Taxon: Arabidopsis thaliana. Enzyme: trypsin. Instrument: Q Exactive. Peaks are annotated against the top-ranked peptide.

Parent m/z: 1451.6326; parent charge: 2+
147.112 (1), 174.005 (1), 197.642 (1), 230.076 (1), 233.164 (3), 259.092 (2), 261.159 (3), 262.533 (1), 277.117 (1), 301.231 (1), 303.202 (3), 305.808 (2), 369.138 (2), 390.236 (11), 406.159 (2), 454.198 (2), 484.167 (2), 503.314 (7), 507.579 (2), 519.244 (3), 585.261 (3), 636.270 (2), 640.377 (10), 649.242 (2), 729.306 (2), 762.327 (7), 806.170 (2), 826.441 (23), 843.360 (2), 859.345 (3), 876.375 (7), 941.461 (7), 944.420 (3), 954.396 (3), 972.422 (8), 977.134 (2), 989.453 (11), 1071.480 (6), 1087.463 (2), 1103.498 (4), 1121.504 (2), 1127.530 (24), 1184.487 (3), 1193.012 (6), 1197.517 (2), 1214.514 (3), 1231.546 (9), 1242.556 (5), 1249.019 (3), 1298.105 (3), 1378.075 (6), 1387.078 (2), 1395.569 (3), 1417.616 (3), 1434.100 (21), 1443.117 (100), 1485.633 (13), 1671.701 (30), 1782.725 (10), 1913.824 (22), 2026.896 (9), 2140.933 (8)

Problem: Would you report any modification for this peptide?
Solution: No modification to report.

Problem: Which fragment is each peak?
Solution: 1443.117 [p-NH3++]; 1671.701 [y16]; 1127.530 [y11]; 826.441 [y8]; 1913.824 [y18]; 1485.633 [y14]; 390.236 [y4]; 989.453 [b8]; 640.377 [y6]; 1782.725 [y17-NH3]; 1231.546 [b10]; 2026.896 [y19]; 2140.933 [y20]; 972.422 [b8-NH3]; 941.461 [y9]; 503.314 [y5]; 876.375 [b7]; 762.327 [b6]; 1242.556 [y12]; 1103.498 [b9]; 859.345 [b7-NH3]; 261.159 [b2]; 303.202 [y3]; 233.164 [a2]; 1417.616 [b12]; 519.244 [b4]; 1214.514 [b10-NH3]; 406.159 [int(FEE)]; 259.092 [int(EE)]; 147.112 [y1]; 277.117 [int(FE)]; 230.076 [int(DN)]

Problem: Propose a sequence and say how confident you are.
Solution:
1) IFEEQDNLNQGENEDGEDGEHLSGVK: 0.99

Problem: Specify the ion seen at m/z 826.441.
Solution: For m/z 826.441, the assignment is y8: the last 8 residues (GEHLSGVK), charge 1+.